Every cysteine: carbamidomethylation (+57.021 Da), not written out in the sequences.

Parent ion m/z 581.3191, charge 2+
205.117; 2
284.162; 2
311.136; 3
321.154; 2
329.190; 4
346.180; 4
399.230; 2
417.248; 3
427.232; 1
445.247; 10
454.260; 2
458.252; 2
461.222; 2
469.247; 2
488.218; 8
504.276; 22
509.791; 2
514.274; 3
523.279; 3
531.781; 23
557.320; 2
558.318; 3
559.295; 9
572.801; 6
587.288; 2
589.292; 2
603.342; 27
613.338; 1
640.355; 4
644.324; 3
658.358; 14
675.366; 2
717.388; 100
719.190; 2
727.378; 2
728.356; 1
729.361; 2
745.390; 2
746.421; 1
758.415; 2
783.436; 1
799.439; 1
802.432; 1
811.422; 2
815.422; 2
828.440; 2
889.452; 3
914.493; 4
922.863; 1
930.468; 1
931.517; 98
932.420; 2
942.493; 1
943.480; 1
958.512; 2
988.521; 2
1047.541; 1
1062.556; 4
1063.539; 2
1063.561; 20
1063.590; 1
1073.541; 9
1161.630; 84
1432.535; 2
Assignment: VMK(hib)NVSEIR
Conf.: 90%
Alternative assignments: none
Theoretical neutral mass: 1160.6223 Da
Explained intensity: 78%
Bonds covered: 6 of 8
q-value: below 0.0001
From protein: Cytochrome P450 2E1 (Cyp2e1, Q05421)
Position in protein: 235-243
Stretches of unproven order: E7-R9
Ions assigned: int MK(hib) 346.18, y3-H2O+ 399.23, y3+ 417.25, b3-H2O+ 427.23, b3+ 445.25, y4+ 504.28, y8++ 531.78, b4+ 559.30, p-NH3++ 572.80, y5+ 603.34, b5-H2O+ 640.36, b5+ 658.36, y6+ 717.39, b6-H2O+ 727.38, b6-NH3+ 728.36, b6+ 745.39, y7-NH3+ 914.49, y7+ 931.52, y8+ 1062.56, p+ 1161.63

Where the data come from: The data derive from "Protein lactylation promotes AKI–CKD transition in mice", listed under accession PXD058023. Sample from Mus musculus. Recorded for this sample: material: kidney. The protease here was trypsin. Mass spectrometer: timsTOF Pro. Processing: isotope clusters collapsed and converted to charge 1; other peaks left as measured.